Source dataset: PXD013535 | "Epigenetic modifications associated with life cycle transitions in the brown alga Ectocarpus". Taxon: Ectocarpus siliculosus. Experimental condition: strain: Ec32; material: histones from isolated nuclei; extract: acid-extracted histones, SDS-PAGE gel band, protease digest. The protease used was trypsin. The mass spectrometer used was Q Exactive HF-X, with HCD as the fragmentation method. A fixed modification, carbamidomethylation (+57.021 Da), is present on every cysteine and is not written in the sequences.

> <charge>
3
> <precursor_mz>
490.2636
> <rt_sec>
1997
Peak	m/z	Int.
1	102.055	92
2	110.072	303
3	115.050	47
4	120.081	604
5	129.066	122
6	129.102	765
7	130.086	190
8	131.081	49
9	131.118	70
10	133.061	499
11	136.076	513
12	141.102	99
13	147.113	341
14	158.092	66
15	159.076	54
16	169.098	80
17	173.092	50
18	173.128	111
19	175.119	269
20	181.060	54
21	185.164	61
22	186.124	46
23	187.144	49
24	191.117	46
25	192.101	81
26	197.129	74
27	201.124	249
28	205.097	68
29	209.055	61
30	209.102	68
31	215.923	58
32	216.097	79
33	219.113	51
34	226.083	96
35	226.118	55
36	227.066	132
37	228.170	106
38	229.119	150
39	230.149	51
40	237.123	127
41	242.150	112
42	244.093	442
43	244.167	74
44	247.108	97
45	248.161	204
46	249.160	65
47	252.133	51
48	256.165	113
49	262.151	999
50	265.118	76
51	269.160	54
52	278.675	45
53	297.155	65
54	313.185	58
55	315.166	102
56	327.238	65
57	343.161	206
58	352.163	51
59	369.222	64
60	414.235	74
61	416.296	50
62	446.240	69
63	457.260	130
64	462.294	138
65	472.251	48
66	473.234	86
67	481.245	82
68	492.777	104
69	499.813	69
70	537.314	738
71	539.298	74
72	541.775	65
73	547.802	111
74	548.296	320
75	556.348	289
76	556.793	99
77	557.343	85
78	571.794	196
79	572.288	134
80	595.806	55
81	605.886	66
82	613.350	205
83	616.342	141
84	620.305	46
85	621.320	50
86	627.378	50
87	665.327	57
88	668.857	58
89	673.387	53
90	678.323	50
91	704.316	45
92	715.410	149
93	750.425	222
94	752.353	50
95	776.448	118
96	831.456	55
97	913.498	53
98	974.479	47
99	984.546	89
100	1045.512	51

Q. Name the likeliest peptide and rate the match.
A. DQIQAHNTVTLTK
Probability: 99%
Not ruled out: nothing close

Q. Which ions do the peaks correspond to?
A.
ion	m/z
Imm-H	110.072
y1-H2O	129.102
y1-NH3	130.086
y1	147.113
a2	216.097
b2-H2O	226.083
b2-NH3	227.066
y2-H2O	230.149
b2	244.093
y2	248.161
NTV-H2O internal	297.155
IQA internal	313.185
NTV internal	315.166
y8^2	457.260
y4	462.294
y9^2	492.777
y10-H2O^2	547.802
y10-NH3^2	548.296
y11^2	613.350
y12-NH3^2	668.857
y7	776.448
y9	984.546

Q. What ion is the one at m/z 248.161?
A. The ion at m/z 248.161 is y2, corresponding to the last 2 residues (TK), charge 1+.

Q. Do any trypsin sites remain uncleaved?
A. No.